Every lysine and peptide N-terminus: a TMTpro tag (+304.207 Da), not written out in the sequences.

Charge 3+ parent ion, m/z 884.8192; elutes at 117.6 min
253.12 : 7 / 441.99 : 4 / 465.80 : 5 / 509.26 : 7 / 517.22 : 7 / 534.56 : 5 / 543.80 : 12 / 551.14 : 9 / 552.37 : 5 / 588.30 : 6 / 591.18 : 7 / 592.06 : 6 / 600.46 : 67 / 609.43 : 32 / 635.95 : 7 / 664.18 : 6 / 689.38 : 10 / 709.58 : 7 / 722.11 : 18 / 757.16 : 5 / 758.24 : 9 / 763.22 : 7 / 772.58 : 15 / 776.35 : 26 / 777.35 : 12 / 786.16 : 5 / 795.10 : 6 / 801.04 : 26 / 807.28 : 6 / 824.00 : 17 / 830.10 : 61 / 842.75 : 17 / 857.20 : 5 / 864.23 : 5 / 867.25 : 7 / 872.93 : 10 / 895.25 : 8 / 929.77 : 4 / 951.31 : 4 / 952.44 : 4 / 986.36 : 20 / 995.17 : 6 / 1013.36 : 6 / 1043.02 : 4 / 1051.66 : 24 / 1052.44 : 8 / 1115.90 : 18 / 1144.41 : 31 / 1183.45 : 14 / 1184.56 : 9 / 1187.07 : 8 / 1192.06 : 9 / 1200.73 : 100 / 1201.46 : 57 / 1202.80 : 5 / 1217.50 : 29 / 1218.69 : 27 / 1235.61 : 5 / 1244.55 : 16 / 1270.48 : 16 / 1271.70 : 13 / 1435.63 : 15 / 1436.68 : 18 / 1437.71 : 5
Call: LVATSPGSSLPGATSASSLLQGLSF
Confidence: high
Chemical formula: C111[13C]7H195N27[15N]2O39
Theoretical neutral mass: 2651.4343 Da
Precursor mass error: +0.6 ppm
Share of listed intensity explained: 46%
Backbone bonds with an ion: 15 of 24
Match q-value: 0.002
Precursor neutral mass: 2651.436 Da
Termini: one end was not made by the enzyme
Residues whose order the peaks leave open: L1-V2, P6-L10, P11-A13, S15-A16, S18-L19
Fragment annotation:
m/z 253.12: y2
m/z 517.22: b2
m/z 551.14: y5
m/z 588.30: b3
m/z 609.43: b10++
m/z 664.18: y6
m/z 689.38: b4
m/z 722.11: b13++
m/z 758.24: b5-H2O
m/z 772.58: b14++
m/z 776.35: b5
m/z 864.23: y8
m/z 895.25: b17++
m/z 951.31: y9
m/z 995.17: b19++
m/z 1051.66: b20++
m/z 1115.90: b21++
m/z 1144.41: b22++
m/z 1192.06: b23-H2O++ or b23-NH3++
m/z 1200.73: b23++
m/z 1217.50: b10
m/z 1218.69: b10 iso1
m/z 1244.55: b24++
m/z 1435.63: y15

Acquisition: Taxonomy: Homo sapiens. Conditions of this sample: strain: THP-1; material: cells, anti-FLAG immunoprecipitate; treatment: anti-FLAG pull-down; mixed bait: parental, FLAG-KANSL2, FLAG-KANSL3, FLAG-KAT8. The digestion used trypsin. How were the spectra acquired? On Orbitrap Fusion Lumos, using CID. Fragment m/z values are accurate only to about 0.5.